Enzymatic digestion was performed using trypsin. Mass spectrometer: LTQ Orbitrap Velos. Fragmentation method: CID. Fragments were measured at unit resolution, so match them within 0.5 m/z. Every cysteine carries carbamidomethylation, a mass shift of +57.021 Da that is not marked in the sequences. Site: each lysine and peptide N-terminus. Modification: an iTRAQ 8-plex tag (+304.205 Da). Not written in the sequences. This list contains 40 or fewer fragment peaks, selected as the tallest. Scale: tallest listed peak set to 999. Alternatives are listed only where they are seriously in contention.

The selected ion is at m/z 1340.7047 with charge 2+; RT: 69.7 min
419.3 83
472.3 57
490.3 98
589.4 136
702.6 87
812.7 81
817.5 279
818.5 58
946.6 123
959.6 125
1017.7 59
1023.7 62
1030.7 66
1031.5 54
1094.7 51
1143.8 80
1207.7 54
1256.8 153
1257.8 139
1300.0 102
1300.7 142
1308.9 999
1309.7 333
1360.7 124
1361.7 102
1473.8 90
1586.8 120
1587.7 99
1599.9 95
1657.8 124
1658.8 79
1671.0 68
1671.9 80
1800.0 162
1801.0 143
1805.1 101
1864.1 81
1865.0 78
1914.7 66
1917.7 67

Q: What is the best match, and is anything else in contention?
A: NAVLDEANNDILAFLSGM[+15.9949]PVTR
Assignment confidence: high, 90%

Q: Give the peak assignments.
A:
419.3  b(1)
490.3  b(2)
589.4  b(3)
702.6  b(4)
817.5  b(5)
818.5  b(5) isotope
946.6  b(6)
1017.7  b(7)
1023.7  y(9)
1094.7  y(10)
1207.7  y(11)
1360.7  b(10)
1361.7  b(10) isotope
1473.8  b(11)
1586.8  b(12)
1587.7  b(12) isotope
1805.1  b(14)
1864.1  y(17)
1865.0  y(17) isotope

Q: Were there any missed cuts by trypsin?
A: No.

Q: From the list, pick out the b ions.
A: b1, b2, b3, b4, b5, b6, b7, b10, b11, b12 and b14.

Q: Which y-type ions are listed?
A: y9, y10, y11 and y17.

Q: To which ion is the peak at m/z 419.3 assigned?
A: The signal at m/z 419.3 is annotated b(1): the first residue (N), charge 1+.